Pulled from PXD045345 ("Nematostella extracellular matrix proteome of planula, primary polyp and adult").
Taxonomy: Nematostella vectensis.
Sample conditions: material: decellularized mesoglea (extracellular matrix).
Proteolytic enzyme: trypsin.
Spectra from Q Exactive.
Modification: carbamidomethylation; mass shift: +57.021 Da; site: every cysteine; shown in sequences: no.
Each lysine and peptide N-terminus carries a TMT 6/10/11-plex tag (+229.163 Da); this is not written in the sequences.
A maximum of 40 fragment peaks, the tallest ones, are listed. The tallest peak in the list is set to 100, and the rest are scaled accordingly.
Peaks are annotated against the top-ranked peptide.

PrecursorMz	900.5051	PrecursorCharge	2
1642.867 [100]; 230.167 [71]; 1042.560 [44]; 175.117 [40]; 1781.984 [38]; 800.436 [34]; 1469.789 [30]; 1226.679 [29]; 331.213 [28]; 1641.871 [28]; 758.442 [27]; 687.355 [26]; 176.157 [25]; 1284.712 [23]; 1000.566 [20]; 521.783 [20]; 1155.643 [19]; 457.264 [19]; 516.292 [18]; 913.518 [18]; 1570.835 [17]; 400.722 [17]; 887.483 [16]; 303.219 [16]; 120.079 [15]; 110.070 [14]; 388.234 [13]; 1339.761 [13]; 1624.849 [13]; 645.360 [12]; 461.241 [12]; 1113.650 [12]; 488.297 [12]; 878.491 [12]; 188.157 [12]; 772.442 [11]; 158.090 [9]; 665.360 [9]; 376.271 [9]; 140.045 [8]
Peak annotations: 175.12 -> y1 | 461.24 -> y4 | 645.36 -> y6 | 758.44 -> y7 | 887.48 -> y8 | 1000.57 -> y9 | 1113.65 -> y10 | 1284.71 -> y12 | 1469.79 -> y14 | 331.21 -> b1 | 388.23 -> b2 | 516.29 -> b3 | 687.36 -> b5 | 800.44 -> b6 | 913.52 -> b7 | 1042.56 -> b8 | 1155.64 -> b9 | 1226.68 -> b10 | 1339.76 -> b11 | 158.09 -> y1-NH3 | 303.22 -> a1 | 488.30 -> a3 | 772.44 -> a6 | 230.17 -> whole tag
Peptide candidates: {"TGQGNLLELAIQASR": "99%"}
Chemical formula: C74[13C]4H135N22[15N]O25 | Calculated mass: 1799.0104 Da | Mass error: -8.2 ppm | Matched intensity: 61% | Bond coverage: 11 of 14 | Protein match: methylmalonyl-CoA mutase (NEMVEDRAFT_v1g238314, A7RHJ6) | Residues: 590-604